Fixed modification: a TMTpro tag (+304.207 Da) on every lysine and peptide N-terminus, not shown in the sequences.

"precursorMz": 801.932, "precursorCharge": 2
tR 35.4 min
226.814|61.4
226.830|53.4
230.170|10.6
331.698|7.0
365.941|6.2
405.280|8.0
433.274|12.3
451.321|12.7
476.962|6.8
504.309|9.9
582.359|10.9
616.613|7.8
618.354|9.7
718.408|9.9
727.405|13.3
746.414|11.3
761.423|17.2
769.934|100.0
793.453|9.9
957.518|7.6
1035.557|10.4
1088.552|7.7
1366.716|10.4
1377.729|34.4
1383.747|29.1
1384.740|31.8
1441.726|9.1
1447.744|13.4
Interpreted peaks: 405.28 a1, 433.27 b1, 451.32 y1, 504.31 b2, 582.36 y2, 618.35 b3, 746.41 b4, 769.93 prec-CH4SO++, 793.45 y4-CH4SO, 1035.56 y6-CH4SO, 1088.55 b7-CH4SO
Possible sequences:
* QANQM[+15.9949]QMK 85%
PTMs: oxidation on M5 | Monoisotopic mass: 1601.8515 Da | Share of listed intensity explained: 38% | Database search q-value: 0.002 | Species: Bdellovibrio bacteriovorus | Measured neutral mass: 1601.849 Da

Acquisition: Sampled organism(s): Bdellovibrio bacteriovorus HD100. Experimental condition: strain: HD100 and K-12 MG1655; material: cell pellet; genotype: wild type; medium: Ca/HEPES buffer. Proteins were cut into peptides with trypsin. Recorded on Orbitrap Fusion Lumos.